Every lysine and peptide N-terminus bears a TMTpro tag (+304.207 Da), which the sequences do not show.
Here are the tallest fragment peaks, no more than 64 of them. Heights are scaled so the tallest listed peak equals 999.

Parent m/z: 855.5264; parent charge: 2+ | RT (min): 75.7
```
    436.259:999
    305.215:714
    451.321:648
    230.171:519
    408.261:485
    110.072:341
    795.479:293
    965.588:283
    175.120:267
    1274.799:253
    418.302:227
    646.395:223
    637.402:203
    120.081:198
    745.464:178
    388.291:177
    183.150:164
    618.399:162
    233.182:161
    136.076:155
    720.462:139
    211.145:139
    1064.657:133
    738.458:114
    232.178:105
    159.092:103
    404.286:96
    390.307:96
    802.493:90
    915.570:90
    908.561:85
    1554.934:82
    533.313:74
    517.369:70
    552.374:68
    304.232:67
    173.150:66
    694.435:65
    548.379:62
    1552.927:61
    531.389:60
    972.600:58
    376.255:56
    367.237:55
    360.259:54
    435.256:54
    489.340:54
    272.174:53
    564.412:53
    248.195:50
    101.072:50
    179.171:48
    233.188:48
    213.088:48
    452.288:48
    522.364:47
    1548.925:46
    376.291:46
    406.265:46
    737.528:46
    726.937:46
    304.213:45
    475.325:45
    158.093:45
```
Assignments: 451.321 = y1, 637.402 = y2, 738.458 = y3, 795.479 = y4, 908.561 = y5, 965.588 = y6, 1064.657 = y7, 1274.799 = y9, 436.259 = b1, 533.313 = b2, 646.395 = b3, 745.464 = b4, 802.493 = b5, 915.570 = b6, 972.600 = b7, 408.261 = a1, 618.399 = a3, 183.150 = internal PL-CO, 211.145 = internal PL, 367.237 = internal PLVG, 159.092 = imm W, 305.215 = whole tag
First choice: MPLVGLGTWK (confidence 45%); else MPIVGLGTWK (confidence 45%)
Mass alone cannot separate the I and L versions.
Precursor neutral mass: 1709.038 Da

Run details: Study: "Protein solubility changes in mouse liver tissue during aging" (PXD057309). Species sampled: Mus musculus. Conditions of this sample: run type: fraction series; material: liver; fraction: 22. Proteolysis was carried out with trypsin. Fragmentation by HCD; spectra measured on Orbitrap Exploris 480.